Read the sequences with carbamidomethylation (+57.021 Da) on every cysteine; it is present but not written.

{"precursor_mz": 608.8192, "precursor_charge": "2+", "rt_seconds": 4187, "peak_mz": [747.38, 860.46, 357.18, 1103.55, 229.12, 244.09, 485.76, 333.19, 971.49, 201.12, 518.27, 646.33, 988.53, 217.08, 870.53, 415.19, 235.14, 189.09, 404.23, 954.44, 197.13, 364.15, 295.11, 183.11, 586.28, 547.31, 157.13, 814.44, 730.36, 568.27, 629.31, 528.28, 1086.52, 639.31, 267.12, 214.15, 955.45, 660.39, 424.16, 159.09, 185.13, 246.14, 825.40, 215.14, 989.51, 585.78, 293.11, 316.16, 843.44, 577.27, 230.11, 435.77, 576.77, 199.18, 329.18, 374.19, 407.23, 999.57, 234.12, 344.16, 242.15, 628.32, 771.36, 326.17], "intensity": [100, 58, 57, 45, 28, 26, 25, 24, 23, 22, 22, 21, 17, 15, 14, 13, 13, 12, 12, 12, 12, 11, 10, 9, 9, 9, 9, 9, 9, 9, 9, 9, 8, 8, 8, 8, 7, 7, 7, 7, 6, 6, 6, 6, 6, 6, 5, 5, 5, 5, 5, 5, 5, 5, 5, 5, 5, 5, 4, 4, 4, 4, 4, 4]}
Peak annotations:
* 159.09 = imm. W
* 197.13 = int. IT-H2O
* 201.12 = a2
* 214.15 = int. QI-CO
* 215.14 = int. IT
* 229.12 = b2
* 230.11 = int. TQ
* 242.15 = int. QI
* 244.09 = int. DQ
* 316.16 = y2-NH3
* 329.18 = a3
* 333.19 = y2
* 344.16 = int. TQN
* 357.18 = b3
* 374.19 = y6²⁺
* 404.23 = y3
* 415.19 = int. TQNA
* 485.76 = y8-H2O²⁺
* 518.27 = y4
* 629.31 = y5-NH3
* 646.33 = y5
* 730.36 = y6-NH3
* 747.38 = y6
* 843.44 = y7-NH3
* 860.46 = y7
* 971.49 = y8-NH3
* 988.53 = y8
* 1086.52 = y9-NH3
* 1103.55 = y9
Candidate: IDQITQNAWK
How sure: 0.99
Formula: C54H85N15O17 | Intensity explained: 69% | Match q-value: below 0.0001 | Source protein: NADH dehydrogenase I chain H (nuoH3, O67385) | Species: Aquifex aeolicus | Neutral mass: 1215.624 Da

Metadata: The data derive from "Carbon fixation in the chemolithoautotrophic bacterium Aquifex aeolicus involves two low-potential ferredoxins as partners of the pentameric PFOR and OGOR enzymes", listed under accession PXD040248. Species sampled: Aquifex aeolicus. The sample: strain: VF5; material: cells; medium: SME mineral medium with thiosulfate under H2/CO2; time: late exponential phase; extract: total protein extract (5% SDS), S-Trap digestion. Digestion enzyme: trypsin. Fragmentation was carried out by HCD, with Q Exactive as the instrument.